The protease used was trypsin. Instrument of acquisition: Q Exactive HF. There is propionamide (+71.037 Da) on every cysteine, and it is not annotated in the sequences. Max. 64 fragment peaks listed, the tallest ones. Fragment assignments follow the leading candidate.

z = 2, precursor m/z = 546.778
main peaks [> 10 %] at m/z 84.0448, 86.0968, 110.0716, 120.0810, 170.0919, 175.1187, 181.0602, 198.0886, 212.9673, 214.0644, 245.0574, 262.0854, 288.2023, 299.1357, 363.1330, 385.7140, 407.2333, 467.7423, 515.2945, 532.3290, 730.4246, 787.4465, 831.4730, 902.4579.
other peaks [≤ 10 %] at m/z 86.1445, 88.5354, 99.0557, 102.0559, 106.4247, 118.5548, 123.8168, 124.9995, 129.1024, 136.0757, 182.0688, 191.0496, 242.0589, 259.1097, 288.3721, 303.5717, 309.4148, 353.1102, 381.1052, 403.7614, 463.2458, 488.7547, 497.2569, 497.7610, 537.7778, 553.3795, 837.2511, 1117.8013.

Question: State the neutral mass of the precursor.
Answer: 1091.541 Da, where the mass equals 2 times (m/z − 1.00728).

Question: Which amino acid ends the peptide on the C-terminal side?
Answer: The residue is arginine (R).

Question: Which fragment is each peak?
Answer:
ion	m/z
immonium L/I	86.0968
immonium F	120.0810
y1	175.1187
b2-CH4SO	198.0886
b2-NH3	245.0574
b2	262.0854
y2	288.2023
b3-CH4SO	299.1357
b3	363.1330
y7-H2O^2	407.2333
y4-NH3	515.2945
y4	532.3290
prec-H2O^2	537.7778
y6	730.4246
y7	831.4730

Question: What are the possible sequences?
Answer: NM[+15.9949]TPTPFLR, 99%